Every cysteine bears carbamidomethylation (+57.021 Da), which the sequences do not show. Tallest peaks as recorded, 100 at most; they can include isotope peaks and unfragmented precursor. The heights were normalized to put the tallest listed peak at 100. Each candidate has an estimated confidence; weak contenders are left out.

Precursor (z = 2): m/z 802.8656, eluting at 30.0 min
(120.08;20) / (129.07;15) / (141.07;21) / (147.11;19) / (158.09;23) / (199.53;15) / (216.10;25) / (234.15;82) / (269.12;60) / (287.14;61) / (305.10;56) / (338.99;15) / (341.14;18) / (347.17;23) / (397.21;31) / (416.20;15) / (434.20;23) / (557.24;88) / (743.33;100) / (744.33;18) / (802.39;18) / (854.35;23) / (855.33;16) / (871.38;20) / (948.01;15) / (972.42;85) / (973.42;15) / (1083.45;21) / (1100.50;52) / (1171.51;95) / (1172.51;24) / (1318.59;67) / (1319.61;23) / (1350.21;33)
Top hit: ASQFAQTQWCYSK (0.99)
Precursor error: +4.8 ppm
From protein: Fumarylacetoacetase-like C-terminal domain-containing protein (SMACR_01852, A0A8S9A0D3)
Protein's organism: Sordaria macrospora
Ion assignments:
  743.33 y5
  1171.51 y9
  557.24 y4
  972.42 y7
  234.15 y2
  1318.59 y10
  287.14 b3
  269.12 b3-H2O
  1100.50 y8
  397.21 y3
  216.10 internal SQ
  1172.51 y9 M+1
  854.35 y6-NH3
  347.17 internal QFA
  434.20 b4
  1083.45 y8-NH3
  141.07 b2-H2O
  120.08 Imm-F
  871.38 y6
  147.11 y1
  744.33 y5 M+1
  973.42 y7 M+1
  416.20 b4-H2O

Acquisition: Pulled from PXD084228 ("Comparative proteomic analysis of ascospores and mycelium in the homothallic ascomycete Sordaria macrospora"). Species sampled: Sordaria macrospora. Conditions of this sample: genotype: wild type; medium: SWG medium. Proteolytic enzyme: trypsin. The instrument in this experiment was Q Exactive HF; ions were fragmented by HCD.